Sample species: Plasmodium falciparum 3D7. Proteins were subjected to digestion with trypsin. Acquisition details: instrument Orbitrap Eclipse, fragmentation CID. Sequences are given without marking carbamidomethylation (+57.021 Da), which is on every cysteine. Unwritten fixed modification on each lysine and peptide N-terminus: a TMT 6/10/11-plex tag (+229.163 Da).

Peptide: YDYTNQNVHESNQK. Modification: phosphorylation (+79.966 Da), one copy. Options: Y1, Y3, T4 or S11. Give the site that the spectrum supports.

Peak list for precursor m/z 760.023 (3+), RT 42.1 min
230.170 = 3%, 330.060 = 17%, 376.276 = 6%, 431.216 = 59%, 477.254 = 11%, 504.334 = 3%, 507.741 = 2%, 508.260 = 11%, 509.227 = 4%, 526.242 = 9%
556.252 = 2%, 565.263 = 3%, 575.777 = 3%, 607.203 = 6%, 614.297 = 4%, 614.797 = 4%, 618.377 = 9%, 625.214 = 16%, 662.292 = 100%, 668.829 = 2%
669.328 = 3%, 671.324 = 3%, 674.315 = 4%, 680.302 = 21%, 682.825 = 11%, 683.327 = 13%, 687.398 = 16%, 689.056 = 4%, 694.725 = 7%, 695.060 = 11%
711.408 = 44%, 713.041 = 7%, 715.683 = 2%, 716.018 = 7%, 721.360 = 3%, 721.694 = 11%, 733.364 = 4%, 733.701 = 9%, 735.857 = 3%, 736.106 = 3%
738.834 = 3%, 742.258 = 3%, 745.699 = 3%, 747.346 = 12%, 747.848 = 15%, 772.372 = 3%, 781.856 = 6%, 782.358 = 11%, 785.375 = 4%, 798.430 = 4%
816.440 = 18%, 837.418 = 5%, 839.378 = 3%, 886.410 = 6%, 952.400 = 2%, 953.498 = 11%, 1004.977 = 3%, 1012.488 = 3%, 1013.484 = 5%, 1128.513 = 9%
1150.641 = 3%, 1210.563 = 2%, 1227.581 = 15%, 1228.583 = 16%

Take b9(2+) at 682.825, b10(2+) at 747.346 and b8 at 1227.581: this evidence fits S11 and not T4. The ions b9(2+) at 682.825, b10(2+) at 747.346 and b8 at 1227.581 fit S11 and not Y3. The assignment to S11 agrees with b9(2+) at 682.825, b10(2+) at 747.346 and b8 at 1227.581, while the assignment to Y1 does not. With the modification at S11, the peptide reads YDYTNQNVHES(ph)NQK.

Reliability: confident, 99%
Fragment annotation:
ion	m/z
y5-H3PO4	816.440
b8 13C	1228.583
y4-H3PO4	687.398
b8	1227.581
b10(2+) 13C	747.848
b9(2+) 13C	683.327
b10(2+)	747.346
y6-H3PO4(2+)	477.254
b9(2+)	682.825
b2	508.260
y6-H3PO4	953.498
y3	618.377
b7	1128.513
y6(2+)	526.242
y1	376.276
b5	886.410
b11-H3PO4(2+)	781.856
y4	785.375
b9-NH3(2+)	674.315
y7(2+)	575.777
y2	504.334
b3	671.324
b10-NH3(2+)	738.834
b4	772.372
whole tag	230.170
b8-NH3	1210.563